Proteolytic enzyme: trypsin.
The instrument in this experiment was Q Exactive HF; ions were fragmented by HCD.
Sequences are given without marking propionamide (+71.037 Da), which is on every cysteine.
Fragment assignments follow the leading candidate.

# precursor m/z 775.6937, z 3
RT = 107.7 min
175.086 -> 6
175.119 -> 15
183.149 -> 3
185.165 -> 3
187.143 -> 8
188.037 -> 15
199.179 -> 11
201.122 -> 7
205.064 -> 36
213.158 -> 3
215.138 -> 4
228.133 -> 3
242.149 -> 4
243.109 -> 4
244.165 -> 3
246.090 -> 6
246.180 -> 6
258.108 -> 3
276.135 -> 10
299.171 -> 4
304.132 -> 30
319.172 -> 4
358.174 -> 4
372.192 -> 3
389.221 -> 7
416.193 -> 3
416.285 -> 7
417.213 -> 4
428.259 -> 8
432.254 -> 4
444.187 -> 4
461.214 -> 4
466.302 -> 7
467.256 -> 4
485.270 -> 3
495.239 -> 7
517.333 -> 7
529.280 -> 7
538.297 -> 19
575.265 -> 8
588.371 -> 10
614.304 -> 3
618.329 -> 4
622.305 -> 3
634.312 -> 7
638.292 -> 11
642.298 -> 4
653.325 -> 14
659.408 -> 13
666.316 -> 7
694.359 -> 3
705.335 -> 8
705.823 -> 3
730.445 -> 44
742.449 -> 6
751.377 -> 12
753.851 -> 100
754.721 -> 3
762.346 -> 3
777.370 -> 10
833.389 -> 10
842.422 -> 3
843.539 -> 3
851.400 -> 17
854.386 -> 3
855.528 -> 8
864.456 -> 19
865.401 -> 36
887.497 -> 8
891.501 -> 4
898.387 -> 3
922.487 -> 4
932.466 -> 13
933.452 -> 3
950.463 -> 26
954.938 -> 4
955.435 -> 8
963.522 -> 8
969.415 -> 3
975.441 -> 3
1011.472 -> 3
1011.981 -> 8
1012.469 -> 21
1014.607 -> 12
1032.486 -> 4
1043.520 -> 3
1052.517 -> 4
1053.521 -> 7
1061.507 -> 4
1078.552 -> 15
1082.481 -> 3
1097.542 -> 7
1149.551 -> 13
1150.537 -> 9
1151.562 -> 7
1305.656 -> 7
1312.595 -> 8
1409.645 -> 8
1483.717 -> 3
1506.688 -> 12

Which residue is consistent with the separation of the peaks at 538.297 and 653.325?
The interval measures 115.028 and matches aspartate (D), residue mass 115.027.

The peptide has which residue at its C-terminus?
Arginine (R).

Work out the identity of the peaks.
y1+ = 175.119, b2+ = 205.064, a3+ = 276.135, b3+ = 304.132, int PPY = 358.174, a4+ = 389.221, b4+ = 417.213, b5-CH4SO+ = 466.302, y4+ = 538.297, y9++ = 575.265, int PPYHF = 642.298, y5+ = 653.325, y11++ = 705.335, y12++ = 753.851, y7+ = 865.401, y14++ = 898.387, y15++ = 954.938, y15++ 13C = 955.435, y16++ = 1011.472, y8+ = 1012.469, y10+ = 1312.595, y11+ = 1409.645, y12+ = 1506.688

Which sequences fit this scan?
GM(+15.99)VLLCDPPYHFPDDLSYR, probability 0.99
Another precursor seems to contribute: EQASHLGGAVFSGAGNIAAATGLVK, charge 3, m/z 776.08; its peaks: y2+ = 246.180, b2+ = 258.108, y4+ = 416.285, y5+ = 517.333, y6+ = 588.371, y7+ = 659.408, b6+ = 666.316, y8+ = 730.445, b9+ = 851.400, b10+ = 950.463, b11+ = 1097.542